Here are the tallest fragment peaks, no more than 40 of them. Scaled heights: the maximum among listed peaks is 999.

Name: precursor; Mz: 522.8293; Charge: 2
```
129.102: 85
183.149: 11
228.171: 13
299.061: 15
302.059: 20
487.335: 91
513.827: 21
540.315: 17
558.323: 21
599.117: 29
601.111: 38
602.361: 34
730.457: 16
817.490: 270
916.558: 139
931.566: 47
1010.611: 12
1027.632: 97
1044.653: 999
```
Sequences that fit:
* KVSKDKRAL | 0.99
Mods: none
Calculated mass: 1043.6451 Da
Precursor mass error: -1.0 ppm
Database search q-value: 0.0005
Observed mass: 1043.644 Da
Order not fixed by the main ion series: K6-L9
Marked peaks:
ion	m/z
b2	228.171
y4	487.335
prec-H2O 2+	513.827
b5-H2O	540.315
b5	558.323
y5	602.361
y6	730.457
y7	817.490
y8	916.558
prec	1044.653

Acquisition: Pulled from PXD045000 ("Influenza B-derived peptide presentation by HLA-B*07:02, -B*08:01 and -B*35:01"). The sample was taken from Homo sapiens. Sample conditions: strain: C1R.B*07:02; material: B-lymphoblastoid cells; genotype: transfected with HLA-B*07:02; treatment: uninfected; extract: HLA class I peptides immunopurified with W6/32 antibody; fraction: pool 3. No protease was used to prepare these peptides. Tandem mass spectra were obtained on Q Exactive.